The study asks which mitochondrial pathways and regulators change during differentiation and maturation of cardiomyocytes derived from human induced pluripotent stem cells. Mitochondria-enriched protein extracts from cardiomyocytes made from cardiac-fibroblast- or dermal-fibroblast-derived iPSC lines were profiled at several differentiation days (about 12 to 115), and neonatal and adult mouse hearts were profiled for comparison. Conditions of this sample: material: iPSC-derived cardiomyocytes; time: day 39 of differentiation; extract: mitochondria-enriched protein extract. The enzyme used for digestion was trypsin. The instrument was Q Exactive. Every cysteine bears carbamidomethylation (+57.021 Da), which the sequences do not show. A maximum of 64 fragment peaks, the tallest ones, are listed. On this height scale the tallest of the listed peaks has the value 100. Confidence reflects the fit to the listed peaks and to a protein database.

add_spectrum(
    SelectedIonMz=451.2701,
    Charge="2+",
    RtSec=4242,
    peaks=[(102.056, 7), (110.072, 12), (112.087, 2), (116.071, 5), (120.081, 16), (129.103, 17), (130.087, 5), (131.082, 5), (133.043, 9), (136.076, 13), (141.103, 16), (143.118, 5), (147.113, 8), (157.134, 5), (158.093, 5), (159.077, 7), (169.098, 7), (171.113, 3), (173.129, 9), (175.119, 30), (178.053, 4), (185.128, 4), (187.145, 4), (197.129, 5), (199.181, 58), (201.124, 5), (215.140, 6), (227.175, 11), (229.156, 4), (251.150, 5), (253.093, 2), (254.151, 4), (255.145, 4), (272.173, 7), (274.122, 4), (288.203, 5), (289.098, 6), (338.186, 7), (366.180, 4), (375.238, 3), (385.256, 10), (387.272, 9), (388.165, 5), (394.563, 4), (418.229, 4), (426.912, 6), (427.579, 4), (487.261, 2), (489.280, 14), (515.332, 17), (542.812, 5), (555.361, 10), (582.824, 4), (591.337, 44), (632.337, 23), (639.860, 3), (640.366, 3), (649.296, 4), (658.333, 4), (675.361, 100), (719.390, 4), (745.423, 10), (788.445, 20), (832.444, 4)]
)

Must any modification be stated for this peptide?
Negative.

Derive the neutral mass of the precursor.
The expression (m/z − 1.00728) × 2 evaluates to 900.526 Da.

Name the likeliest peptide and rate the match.
* IICQVLR, probability 0.98

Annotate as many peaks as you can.
y5	675.361
a2	199.181
y1	175.119
y6	788.445
y4	515.332
b2	227.175
imm C(cam)	133.043
y3	387.272
y5²⁺	338.186
int. CQ	289.098
y1-NH3	158.093
int. CQV	388.165
y2	288.203
y5-NH3	658.333
int. IC	274.122
imm R-NH3	112.087

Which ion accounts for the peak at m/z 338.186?
At m/z 338.186: y5²⁺, corresponding to the last 5 residues (CQVLR), charge 2+.

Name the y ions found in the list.
y1, y2, y3, y4, y5 and y6.